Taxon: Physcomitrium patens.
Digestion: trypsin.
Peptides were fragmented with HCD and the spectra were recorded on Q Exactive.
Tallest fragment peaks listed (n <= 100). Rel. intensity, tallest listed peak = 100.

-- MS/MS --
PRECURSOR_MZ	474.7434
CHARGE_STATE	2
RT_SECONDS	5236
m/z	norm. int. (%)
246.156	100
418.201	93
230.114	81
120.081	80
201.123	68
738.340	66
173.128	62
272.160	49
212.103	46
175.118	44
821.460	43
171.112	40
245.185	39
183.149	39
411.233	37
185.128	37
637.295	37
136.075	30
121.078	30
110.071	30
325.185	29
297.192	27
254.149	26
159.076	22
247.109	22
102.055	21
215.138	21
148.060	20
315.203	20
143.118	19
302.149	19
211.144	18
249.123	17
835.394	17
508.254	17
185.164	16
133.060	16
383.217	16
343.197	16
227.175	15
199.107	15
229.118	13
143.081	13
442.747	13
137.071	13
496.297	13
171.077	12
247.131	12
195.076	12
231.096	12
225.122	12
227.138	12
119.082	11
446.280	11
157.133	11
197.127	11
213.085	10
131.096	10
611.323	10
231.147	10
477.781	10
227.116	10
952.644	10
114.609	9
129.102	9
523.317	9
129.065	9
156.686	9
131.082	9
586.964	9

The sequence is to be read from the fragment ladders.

Precursor: m/z 474.7434; charge: 2+; neutral mass: 947.472 Da.

y ladder, starting at 19.018 for water plus a proton, read from the C-terminus:
y1 175.118: +156.100 = R
y2 246.156: +71.038 = A
y4 508.254: +262.098 = a gap (could be D + F, or M + M, in either order)
y5 637.295: +129.041 = E
y6 738.340: +101.045 = T
y7 835.394: +97.054 = P
Beyond the last y ion, up to the whole peptide (MH+): 113.09 = L/I

Sequence with mass gaps: LPTE<262.098>AR. Mass does not tell L from I, so L stands for either.

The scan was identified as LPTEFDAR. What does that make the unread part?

262.098: FD, 262.095 by calculation
The peptide's calculated mass is 947.471 Da.

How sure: 0.99
Peak assignments: y2 at 246.156; y7 2+ at 418.201; imm(F) at 120.081; y6 at 738.340; y1 at 175.118; a2 at 183.149; y5 at 637.295; imm(E) at 102.055; b2 at 211.144; y7 at 835.394; y4 at 508.254